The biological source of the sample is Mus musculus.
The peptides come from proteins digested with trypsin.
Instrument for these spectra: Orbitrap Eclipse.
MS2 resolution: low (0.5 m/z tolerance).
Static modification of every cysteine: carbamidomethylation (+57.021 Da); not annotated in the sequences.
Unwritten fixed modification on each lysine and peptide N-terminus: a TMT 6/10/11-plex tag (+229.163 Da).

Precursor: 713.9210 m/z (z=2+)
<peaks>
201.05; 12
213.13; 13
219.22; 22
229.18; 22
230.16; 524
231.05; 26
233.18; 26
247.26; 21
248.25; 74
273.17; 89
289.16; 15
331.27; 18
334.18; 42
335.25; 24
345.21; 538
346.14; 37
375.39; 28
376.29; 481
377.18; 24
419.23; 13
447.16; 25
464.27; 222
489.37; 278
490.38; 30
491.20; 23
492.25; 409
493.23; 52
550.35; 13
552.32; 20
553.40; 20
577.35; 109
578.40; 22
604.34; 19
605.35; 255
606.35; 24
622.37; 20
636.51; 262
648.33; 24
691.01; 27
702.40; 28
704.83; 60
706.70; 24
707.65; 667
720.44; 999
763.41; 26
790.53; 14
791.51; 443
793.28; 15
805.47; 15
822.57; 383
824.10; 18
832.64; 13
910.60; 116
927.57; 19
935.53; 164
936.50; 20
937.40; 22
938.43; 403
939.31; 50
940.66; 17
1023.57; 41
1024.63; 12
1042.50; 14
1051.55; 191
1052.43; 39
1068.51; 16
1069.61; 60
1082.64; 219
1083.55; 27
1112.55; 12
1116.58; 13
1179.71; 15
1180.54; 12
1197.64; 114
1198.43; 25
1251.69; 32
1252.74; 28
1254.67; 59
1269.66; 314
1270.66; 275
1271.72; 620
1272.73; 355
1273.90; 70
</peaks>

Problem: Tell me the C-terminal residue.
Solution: Residue: lysine (K).

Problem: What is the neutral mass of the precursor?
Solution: Subtract 1.00728 from the m/z and multiply the result by 2: 1425.827 Da.

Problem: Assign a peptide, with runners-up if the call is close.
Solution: DFIDAFLK
Confidence in the match: confident
Also possible: none close

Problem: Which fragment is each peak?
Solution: 345.21 b1 | 376.29 y1 | 377.18 y1 iso1 | 464.27 a2 | 489.37 y2 | 490.38 y2 iso1 | 492.25 b2 | 493.23 b2 iso1 | 577.35 a3 | 605.35 b3 | 606.35 b3 iso1 | 636.51 y3 | 702.40 b4-H2O | 707.65 y4 | 720.44 b4 | 763.41 a5 | 791.51 b5 | 822.57 y5 | 910.60 a6 | 935.53 y6 | 936.50 y6 iso1 | 938.43 b6 | 939.31 b6 iso1 | 1023.57 a7 | 1051.55 b7 | 1052.43 b7 iso1 | 1082.64 y7 | 1083.55 y7 iso1

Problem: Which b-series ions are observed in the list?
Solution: b1, b2, b3, b4, b5, b6 and b7.